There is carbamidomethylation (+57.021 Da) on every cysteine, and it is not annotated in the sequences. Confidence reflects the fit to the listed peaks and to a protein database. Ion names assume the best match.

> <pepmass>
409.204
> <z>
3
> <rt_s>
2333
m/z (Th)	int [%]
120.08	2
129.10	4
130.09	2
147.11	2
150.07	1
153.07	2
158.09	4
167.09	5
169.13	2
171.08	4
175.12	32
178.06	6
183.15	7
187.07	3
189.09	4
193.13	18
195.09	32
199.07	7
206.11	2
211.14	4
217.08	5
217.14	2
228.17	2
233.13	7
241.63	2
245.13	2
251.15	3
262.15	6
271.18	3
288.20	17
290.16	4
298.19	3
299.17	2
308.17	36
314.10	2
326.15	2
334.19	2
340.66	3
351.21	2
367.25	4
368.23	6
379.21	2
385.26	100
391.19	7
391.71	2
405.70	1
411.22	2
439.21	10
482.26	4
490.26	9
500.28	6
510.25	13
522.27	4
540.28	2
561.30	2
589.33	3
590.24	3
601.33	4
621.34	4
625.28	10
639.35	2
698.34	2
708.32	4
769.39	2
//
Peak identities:
m/z 385.26: y3
m/z 308.17: b3
m/z 195.09: b2
m/z 175.12: y1
m/z 193.13: y3++
m/z 288.20: y2
m/z 510.25: b5
m/z 439.21: b4
m/z 625.28: b6
m/z 199.07: int(DT-H2O)
m/z 183.15: int(PL-CO)
m/z 500.28: y4
m/z 368.23: y3-NH3
m/z 217.08: int(DT)
m/z 167.09: a2
m/z 367.25: y3-H2O
m/z 211.14: int(PL)
m/z 482.26: a5
m/z 290.16: b3-H2O
m/z 601.33: y5
m/z 158.09: y1-NH3
m/z 708.32: b7-H2O
m/z 189.09: int(DT-CO)
m/z 187.07: int(AD)
m/z 271.18: y2-NH3
m/z 251.15: int(HL)
m/z 245.13: int(LM)
m/z 411.22: a4
m/z 698.34: y6-H2O
m/z 217.14: int(LM-CO)
m/z 769.39: y7-H2O
Matches:
1. GHLMADTDPLR - 0.99
Mods: none; Formula: C51H84N16O17S; Theoretical neutral mass: 1224.5921 Da; Explained intensity: 78%; Backbone bonds with an ion: 9 of 10; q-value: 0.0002; From protein: Multifunctional 2-oxoglutarate metabolism enzyme (kgd, P9WIS5); Location: 383-393; Precursor neutral mass: 1224.590 Da; Order taken from the database: G1-H2

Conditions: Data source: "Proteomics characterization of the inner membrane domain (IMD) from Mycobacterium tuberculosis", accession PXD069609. Sample source (organism): Mycobacterium tuberculosis TBR27. Sample details: material: inner membrane domain fraction; medium: Middlebrook 7H9 with OADC. The peptides result from digestion with trypsin. Instrument = Q Exactive.